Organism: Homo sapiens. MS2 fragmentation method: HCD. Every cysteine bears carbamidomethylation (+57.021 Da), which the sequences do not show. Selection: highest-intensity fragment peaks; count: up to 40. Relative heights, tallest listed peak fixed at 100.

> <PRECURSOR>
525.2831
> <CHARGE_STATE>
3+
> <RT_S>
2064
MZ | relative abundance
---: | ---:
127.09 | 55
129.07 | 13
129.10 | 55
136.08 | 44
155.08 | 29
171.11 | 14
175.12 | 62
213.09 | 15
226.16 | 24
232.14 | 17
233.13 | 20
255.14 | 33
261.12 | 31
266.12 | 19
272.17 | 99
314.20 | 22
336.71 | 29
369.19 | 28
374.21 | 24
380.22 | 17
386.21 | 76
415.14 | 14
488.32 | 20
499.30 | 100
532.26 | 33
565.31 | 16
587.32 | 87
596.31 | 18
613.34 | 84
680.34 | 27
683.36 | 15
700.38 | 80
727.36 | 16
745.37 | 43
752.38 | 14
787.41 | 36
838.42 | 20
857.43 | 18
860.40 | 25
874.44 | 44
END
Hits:
#1 TPKPYISSSNLNPR - very strong
Calculated monoisotopic mass: 1572.8260 Da | Mass error: +0.9 ppm | Share of listed intensity explained: 57% | Protein match: Pregnancy-specific beta-1-glycoprotein 9 (PSG9, Q00887) | Protein's organism: Homo sapiens | Measured neutral mass: 1572.827 Da
Annotated peaks:
136.08 Imm-Y
171.11 a2
175.12 y1
226.16 PK internal
233.13 PY-CO internal
255.14 y2-NH3
261.12 PY internal
272.17 y2
369.19 y3-NH3
374.21 PYI internal
386.21 y3
499.30 y4
587.32 b5
596.31 y5-NH3
613.34 y5
787.41 y7
874.44 y8